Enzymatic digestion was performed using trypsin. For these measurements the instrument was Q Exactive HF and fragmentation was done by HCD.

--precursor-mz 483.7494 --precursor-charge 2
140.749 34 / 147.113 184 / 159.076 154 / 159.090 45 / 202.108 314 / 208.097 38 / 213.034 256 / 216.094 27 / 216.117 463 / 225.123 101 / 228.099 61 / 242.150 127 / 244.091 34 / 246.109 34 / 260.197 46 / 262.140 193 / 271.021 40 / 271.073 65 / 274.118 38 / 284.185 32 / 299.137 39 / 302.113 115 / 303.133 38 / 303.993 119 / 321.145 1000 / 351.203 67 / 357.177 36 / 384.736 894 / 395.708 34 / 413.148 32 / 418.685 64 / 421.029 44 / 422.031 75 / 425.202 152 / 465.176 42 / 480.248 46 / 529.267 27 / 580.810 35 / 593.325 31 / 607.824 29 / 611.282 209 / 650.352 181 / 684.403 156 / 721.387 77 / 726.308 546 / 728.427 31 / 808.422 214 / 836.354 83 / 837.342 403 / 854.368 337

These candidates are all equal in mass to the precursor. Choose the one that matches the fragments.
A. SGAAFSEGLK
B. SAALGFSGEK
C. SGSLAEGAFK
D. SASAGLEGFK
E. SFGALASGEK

Answer: D

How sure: high, 99%
Fragment annotation:
| m/z | ion |
|---|---|
| 147.113 | y(1)+ |
| 351.203 | y(3)+ |
| 480.248 | y(4)+ |
| 593.325 | y(5)+ |
| 650.352 | y(6)+ |
| 721.387 | y(7)+ |
| 808.422 | y(8)+ |
| 159.076 | b(2)+ |
| 246.109 | b(3)+ |
| 395.708 | y(8)-H2O++ |
| 228.099 | b(3)-H2O+ |
| 299.137 | b(4)-H2O+ |